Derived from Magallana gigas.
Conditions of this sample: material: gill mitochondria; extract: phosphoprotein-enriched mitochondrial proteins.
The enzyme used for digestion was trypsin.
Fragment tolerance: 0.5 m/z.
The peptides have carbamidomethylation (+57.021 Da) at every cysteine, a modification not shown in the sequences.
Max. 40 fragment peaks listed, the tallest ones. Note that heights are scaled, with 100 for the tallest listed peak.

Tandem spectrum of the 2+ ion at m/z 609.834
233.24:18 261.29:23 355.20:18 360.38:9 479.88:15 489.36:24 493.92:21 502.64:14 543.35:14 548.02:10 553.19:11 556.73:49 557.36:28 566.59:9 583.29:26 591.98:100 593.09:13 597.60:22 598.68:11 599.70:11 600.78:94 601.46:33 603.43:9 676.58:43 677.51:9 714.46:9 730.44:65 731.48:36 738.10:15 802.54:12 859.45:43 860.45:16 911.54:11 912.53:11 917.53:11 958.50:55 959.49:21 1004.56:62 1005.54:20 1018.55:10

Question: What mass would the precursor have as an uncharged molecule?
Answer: (m/z − 1.00728) × 2 = 1217.653 Da.

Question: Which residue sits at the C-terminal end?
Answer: K, that is, lysine.

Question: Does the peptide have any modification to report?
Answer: No.

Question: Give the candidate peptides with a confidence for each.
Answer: LTSDAQTEILK
Reliability: 0.99

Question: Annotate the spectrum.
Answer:
603.43  y5
731.48  y6 +Q
802.54  y7 +A
917.53  y8 +D
1004.56  y9 +S
355.20  y3-H2O
714.46  y6-NH3
600.78  precursor-H2O^2
1005.54  y9 iso1

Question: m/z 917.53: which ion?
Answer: You are looking at y8 at m/z 917.53, which corresponds to the last 8 residues (DAQTEILK), charge 1+.